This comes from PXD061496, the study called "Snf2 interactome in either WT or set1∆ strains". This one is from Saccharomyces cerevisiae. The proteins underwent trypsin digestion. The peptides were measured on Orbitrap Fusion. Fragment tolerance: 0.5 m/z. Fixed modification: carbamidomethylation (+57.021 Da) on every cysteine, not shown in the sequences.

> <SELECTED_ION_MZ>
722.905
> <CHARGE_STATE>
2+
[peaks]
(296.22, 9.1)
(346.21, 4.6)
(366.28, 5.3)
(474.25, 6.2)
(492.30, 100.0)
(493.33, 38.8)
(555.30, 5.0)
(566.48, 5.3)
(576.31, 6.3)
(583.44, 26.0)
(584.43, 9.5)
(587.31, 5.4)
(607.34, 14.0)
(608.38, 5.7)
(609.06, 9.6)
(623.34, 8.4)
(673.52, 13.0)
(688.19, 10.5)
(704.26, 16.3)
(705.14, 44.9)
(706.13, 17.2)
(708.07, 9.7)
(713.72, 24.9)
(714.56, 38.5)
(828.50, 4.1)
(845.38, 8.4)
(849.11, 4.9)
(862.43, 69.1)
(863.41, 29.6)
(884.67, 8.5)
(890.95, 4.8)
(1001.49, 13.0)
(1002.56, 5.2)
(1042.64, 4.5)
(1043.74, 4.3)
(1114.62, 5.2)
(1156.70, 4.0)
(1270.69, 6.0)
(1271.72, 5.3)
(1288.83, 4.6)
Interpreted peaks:
862.43,y7
623.34,y10^2+ +LLR
583.44,b5
1042.64,b9
1156.70,b10 +N
1270.69,b11 +N
845.38,y7-NH3
1001.49,y8-NH3
1114.62,y9-NH3
296.22,b3-H2O
555.30,a5
713.72,parent-H2O^2+
584.43,b5 isotope
863.41,y7 isotope
1002.56,y8-NH3 isotope
1271.72,b11 isotope
Putative IDs:
1. ISLLRPSFQNNR	secure
Chemical formula: C63H105N21O18
Share of listed intensity explained: 38%
Bond coverage: 5 of 11
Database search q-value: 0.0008
From protein: SWI/SNF global transcription activator complex subunit SWP82 (SWP82, P43554)
Taxon: Saccharomyces cerevisiae
Order not shown by the fragments: I1-S2, L3-R5, P6-Q9